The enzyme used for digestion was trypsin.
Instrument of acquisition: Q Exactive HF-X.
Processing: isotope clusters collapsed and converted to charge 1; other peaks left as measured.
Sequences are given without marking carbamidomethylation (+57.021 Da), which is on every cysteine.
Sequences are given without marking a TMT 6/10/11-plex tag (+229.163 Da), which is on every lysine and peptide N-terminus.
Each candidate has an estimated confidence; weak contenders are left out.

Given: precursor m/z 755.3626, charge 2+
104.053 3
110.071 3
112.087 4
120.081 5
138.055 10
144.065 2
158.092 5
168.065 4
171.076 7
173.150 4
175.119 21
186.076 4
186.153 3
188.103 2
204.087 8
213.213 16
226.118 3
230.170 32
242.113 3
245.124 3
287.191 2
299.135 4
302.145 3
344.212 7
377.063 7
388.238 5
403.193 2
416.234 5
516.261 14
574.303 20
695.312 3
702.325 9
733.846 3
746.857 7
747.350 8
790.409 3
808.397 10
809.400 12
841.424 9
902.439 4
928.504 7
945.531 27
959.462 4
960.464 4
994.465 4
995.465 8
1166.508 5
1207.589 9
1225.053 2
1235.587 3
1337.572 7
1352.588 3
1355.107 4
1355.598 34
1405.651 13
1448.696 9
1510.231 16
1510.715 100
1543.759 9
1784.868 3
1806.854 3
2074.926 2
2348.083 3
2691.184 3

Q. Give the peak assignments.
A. 175.119: y1 +R, 695.312: y7, 808.397: y8 +L, 994.465: y10 +AD, 1166.508: y12 +GD, 344.212: b1 +N, 516.261: b3 +GD, 702.325: b5 +AD, 902.439: b7 +LS, 959.462: b8 +G, 158.092: y1-17, 245.124: y2-17, 302.145: y3-17, 403.193: y4-17, 104.053: Imm-M, 112.087: Imm-R-17, 230.170: tag ion, 960.464: b8 isotope

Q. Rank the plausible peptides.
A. NGDADLSGMTGSR (prob. 0.99)

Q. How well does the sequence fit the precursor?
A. The calculated m/z equals 755.3619; accordingly, the error equals +1.0 ppm.

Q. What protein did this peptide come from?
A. Serpin B3 (SERPINB3, P29508), residues 309 to 321.

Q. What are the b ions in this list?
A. b1, b3, b5, b7 and b8.